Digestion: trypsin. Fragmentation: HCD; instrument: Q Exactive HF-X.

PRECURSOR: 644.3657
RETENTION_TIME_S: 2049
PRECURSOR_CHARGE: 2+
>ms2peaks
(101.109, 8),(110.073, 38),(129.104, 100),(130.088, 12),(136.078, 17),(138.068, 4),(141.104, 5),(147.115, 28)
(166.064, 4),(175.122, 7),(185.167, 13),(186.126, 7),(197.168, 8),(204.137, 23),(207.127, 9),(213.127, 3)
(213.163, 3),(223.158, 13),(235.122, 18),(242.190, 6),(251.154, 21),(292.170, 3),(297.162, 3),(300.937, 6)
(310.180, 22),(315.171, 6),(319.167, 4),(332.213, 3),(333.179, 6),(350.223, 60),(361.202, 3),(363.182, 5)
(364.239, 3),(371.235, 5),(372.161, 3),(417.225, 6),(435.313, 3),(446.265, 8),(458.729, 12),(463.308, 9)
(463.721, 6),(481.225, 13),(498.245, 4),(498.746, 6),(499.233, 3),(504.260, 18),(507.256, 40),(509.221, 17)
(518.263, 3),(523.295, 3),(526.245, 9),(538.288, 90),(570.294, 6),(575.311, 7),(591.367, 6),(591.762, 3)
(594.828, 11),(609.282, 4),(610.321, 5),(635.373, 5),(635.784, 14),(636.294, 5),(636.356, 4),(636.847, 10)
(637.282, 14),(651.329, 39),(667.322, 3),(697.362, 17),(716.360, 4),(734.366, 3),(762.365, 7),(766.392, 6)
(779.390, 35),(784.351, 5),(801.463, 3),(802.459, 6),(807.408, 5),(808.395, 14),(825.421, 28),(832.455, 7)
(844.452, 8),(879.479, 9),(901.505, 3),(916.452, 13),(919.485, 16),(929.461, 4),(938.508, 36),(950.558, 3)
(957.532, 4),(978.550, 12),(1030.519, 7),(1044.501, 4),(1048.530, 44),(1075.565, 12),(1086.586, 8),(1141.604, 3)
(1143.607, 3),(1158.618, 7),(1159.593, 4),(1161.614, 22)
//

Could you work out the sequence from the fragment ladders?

For the precursor at m/z 644.3657 in charge state 2+, the neutral mass is 1286.717 Da.

Beginning at water plus a proton (19.018), read the y ions from the C-terminus:
y1 147.115: +128.097 = K
y2 310.180: +163.065 = Y
y(n) 523.295: +213.115 = a gap (could be G + R, or N + V, in either order)
y(n) 610.321: +87.026 = S
y(n) 697.362: +87.041 = S
y(n) 825.421: +128.059 = Q
y(n) 938.508: +113.087 = L/I
y(n) 1075.565: +137.057 = H
From the last y ion to the intact peptide (MH+): 212.16 = a gap (could be L/I + V, in either order)

Starting from a proton (1.007), the b series reads from the N-terminus:
b2 213.163: +212.156 = a gap (could be L/I + V, in either order)
b3 350.223: +137.060 = H
b4 463.308: +113.085 = L/I
b5 591.367: +128.059 = Q
b(n) 879.479: +288.112 = a gap (could be C(+57.02) + K, in either order)
b(n) 978.550: +99.071 = V
b(n) 1141.604: +163.054 = Y
Final b -> MH+ less water: 128.11 = K

Joining the ladders at b 879.479 and y 523.295: 114.04 = tentatively N, or G + G

Combined: (212.156 Da)HLQSS(114.04 Da)VYK. These steps give only the mass of each gap. Read L as L or I.

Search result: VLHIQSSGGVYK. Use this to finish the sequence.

212.156 Da is VL, whose residues add up to 212.152.
114.04 Da is GG, whose residues add up to 114.043.
The whole peptide comes to 1286.698 Da, against 1286.717 measured.

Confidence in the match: very strong, 99%
Marked peaks:
  101.109 imm(K)
  110.073 imm(H)
  129.104 y1-18
  130.088 y1-17
  136.078 imm(Y)
  147.115 y1
  185.167 a2
  213.163 b2
  292.170 y2-18
  310.180 y2
  332.213 b3-18
  350.223 b3
  364.239 int LHI
  435.313 a4
  463.308 b4
  523.295 y5
  538.288 y10^2
  591.367 b5
  594.828 y11^2
  610.321 y6
  697.362 y7
  807.408 y8-18
  808.395 y8-17
  825.421 y8
  879.479 b9
  938.508 y9
  950.558 a10
  978.550 b10
  1075.565 y10
  1141.604 b11